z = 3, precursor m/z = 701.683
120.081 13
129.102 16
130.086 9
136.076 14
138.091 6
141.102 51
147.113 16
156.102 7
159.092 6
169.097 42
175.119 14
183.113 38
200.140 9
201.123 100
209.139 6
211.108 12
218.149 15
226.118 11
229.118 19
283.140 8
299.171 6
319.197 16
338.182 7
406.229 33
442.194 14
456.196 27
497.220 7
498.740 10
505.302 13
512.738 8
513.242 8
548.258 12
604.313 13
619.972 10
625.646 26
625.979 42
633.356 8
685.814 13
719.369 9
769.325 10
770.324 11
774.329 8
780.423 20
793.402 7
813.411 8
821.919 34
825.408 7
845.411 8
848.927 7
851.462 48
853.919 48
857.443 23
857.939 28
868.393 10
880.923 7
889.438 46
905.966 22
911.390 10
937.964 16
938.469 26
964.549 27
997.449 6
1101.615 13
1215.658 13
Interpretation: EVPAGGM[+15.9949]MVNHLAFQVSTAK
Est. probability: 55%
Runners-up: EVPAGGMM[+15.9949]VNHLAFQVSTAK (confidence 45%)
Observed mass: 2102.027 Da
Fragment ions (first sequence):
201.123 a2
141.102 int. PA-CO
851.462 y8
853.919 y16++
889.438 y17++
625.979 y18+++ iso1
169.097 int. PA
821.919 y16-CH4SO++
406.229 y4
857.939 y17-CH4SO++ iso1
964.549 y9
625.646 y18+++
938.469 y18++ iso1
857.443 y17-CH4SO++
905.966 y18-CH4SO++
780.423 y7
229.118 b2
937.964 y18++
129.102 y1-H2O
319.197 y3
147.113 y1
218.149 y2
120.081 F immonium
505.302 y5
1215.658 y11
211.108 b2-H2O
226.118 int. PAG
130.086 y1-NH3
200.140 y2-H2O
283.140 int. PAGG
633.356 y6
845.411 y16-NH3++
793.402 y15-CH4SO++
880.923 y17-NH3++
825.408 y15++

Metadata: Sample: Mycobacterium tuberculosis TBR27. Protein cleavage by trypsin. Data were collected on Q Exactive.